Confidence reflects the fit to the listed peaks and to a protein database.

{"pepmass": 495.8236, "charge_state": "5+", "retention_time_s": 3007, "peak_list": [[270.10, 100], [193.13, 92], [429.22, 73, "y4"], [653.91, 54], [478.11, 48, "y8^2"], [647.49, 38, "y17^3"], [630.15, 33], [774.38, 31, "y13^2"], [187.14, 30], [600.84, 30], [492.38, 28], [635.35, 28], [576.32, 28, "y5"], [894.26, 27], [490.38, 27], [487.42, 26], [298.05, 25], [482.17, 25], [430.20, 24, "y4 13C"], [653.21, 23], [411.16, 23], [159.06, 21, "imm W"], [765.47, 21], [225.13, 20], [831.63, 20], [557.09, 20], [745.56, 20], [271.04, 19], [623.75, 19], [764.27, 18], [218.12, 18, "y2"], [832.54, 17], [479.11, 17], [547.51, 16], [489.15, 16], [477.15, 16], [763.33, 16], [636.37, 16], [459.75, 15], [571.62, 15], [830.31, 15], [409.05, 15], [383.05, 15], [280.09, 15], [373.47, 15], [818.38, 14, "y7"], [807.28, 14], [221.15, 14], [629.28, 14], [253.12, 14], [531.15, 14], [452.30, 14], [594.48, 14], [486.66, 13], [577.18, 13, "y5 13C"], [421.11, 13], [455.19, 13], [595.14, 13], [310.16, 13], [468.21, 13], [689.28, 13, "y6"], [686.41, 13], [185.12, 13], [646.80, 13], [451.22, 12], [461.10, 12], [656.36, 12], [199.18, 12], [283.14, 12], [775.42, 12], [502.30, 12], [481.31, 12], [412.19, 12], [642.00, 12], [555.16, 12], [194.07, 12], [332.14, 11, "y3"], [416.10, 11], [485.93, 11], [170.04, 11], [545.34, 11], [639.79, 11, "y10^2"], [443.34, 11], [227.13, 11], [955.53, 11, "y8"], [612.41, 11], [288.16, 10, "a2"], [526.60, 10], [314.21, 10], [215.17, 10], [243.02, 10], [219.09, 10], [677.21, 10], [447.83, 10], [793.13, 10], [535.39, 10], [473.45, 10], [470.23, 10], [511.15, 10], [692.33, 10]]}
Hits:
  EWGYASHN[Ammonia-loss]GPDHWHELFPNAK (favoured)
Precursor neutral mass: 2474.082 Da

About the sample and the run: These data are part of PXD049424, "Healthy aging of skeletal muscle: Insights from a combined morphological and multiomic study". The sample originates from Homo sapiens. Cryosections lysed in SDS buffer with sonication, reduced (TCEP), alkylated (IAA), S-Trap trypsin digestion; nano-LC C18 120 min gradient, DIA acquisition on Orbitrap with iRT standards; MaxQuant library-based LFQ. The enzyme used for digestion was trypsin. Fragmentation: HCD; instrument: Orbitrap Fusion Lumos. The fragment scans are low resolution (about ±0.5 m/z).